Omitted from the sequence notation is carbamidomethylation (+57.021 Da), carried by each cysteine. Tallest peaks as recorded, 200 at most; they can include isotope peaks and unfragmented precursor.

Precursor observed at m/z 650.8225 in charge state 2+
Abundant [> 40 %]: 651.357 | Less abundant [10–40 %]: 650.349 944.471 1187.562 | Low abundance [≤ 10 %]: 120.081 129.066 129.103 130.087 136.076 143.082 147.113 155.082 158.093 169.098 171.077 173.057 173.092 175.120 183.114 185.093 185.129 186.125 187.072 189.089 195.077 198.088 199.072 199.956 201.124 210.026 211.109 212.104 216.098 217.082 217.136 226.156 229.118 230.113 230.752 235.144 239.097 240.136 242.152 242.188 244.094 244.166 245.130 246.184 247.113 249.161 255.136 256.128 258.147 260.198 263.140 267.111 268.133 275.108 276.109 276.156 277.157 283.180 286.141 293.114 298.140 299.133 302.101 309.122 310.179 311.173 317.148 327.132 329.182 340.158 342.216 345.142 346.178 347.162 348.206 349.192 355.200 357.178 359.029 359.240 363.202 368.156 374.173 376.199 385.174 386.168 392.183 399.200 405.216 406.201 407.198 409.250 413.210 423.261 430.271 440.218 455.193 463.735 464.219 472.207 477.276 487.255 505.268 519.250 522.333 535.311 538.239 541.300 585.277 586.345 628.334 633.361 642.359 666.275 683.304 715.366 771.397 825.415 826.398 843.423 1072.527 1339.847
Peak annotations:
147.113: y1 +K
244.166: y2 +P
541.300: y5 +PAE
628.334: y6 +S
715.366: y7 +S
843.423: y8 +Q
944.471: y9 +T
1072.527: y11 +GA
1187.562: y12 +D
229.118: b2 +ID
286.141: b3 +G
357.178: b4 +A
129.103: y1-H2O
130.087: y1-NH3
226.156: y2-H2O
355.200: y3-H2O
825.415: y8-H2O
826.398: y8-NH3
413.210: y8-H2O^2
463.735: y9-H2O^2
585.277: y12-H2O^2
211.109: b2-H2O
268.133: b3-H2O
440.218: b5-H2O
201.124: a2
258.147: a3
329.182: a4
129.066: int(GA)
155.082: int(AT-H2O)
169.098: int(PA)
173.057: int(DG)
173.092: int(AT)
185.093: int(SP)
198.088: int(QS-H2O)
212.104: int(TQ-H2O)
216.098: int(QS)
230.113: int(TQ)
244.094: int(DGA)
256.128: int(SPA)
298.140: int(PAE)
317.148: int(TQS)
345.142: int(DGAT)
385.174: int(SPAE)
Assignment: IDGATQSSPAEPK (confident)
Monoisotopic mass: 1299.6307 Da
Precursor error: -0.2 ppm
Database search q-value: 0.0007

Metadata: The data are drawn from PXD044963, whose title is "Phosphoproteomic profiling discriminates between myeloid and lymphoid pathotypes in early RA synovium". Taxon: Homo sapiens. The sample: material: synovial tissue biopsy; clinical group: rheumatoid arthritis, lymphoid pathotype; treatment: none (treatment-naive); extract: total proteome. Digest: trypsin. For these measurements the instrument was Q Exactive.